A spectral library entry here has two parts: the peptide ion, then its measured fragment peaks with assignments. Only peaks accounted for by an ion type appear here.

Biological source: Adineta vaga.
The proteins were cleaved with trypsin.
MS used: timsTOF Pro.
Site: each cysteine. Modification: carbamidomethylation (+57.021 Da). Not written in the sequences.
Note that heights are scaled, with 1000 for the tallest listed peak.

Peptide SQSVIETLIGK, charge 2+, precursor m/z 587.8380
959.577[1000] <y9>
773.478[842] <y7>
660.394[424] <y6>
872.547[396] <y8>
531.351[314] <y5>
303.129[233] <b3>
643.371[226] <y6-NH3>
384.190[203] <b4-H2O>
344.183[170] <int(IET)>
457.266[162] <int(IETL)>
578.834[152] <precursor-H2O^2>
285.119[151] <b3-H2O>
216.099[131] <b2>
430.304[103] <y4>
317.220[88] <y3>
326.170[77] <int(IET-H2O)>
642.387[63] <y6-H2O>
535.315[59] <y10-H2O^2>
402.199[55] <b4>
497.271[50] <b5-H2O>
286.103[48] <b3-NH3>
1070.614[46] <y10-NH3>
755.466[42] <y7-H2O>
204.136[36] <y2>
Certainty: 99%

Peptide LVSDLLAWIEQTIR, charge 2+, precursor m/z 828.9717
945.513[1000] <y7>
1016.551[940] <y8>
759.436[838] <y6>
646.352[592] <y5>
528.303[566] <b5>
1129.633[485] <y9>
641.388[404] <b6>
712.421[364] <b7>
415.221[359] <b4>
429.234[352] <int(SDLL)>
500.308[319] <a5>
613.355[191] <y10-NH3^2>
898.505[189] <b8>
613.392[176] <a6>
316.150[149] <int(SDL)>
517.311[140] <y4>
510.295[116] <b5-H2O>
623.378[108] <b6-H2O>
389.252[105] <y3>
1445.784[99] <y12+i>
1444.782[92] <y12>
684.430[85] <a7>
694.417[81] <b7-H2O>
820.462[70] <precursor-NH3^2>
1242.720[64] <y10>
397.212[59] <b4-H2O>
1011.593[56] <b9>
288.203[53] <y2>
819.964[49] <precursor-H2O^2>
473.260[42] <y7^2>
870.515[41] <a8>
300.192[40] <b3>
629.327[37] <y5-NH3>
413.241[31] <int(DLLA)>
1357.754[31] <y11>
387.224[31] <a4>
Certainty: 99%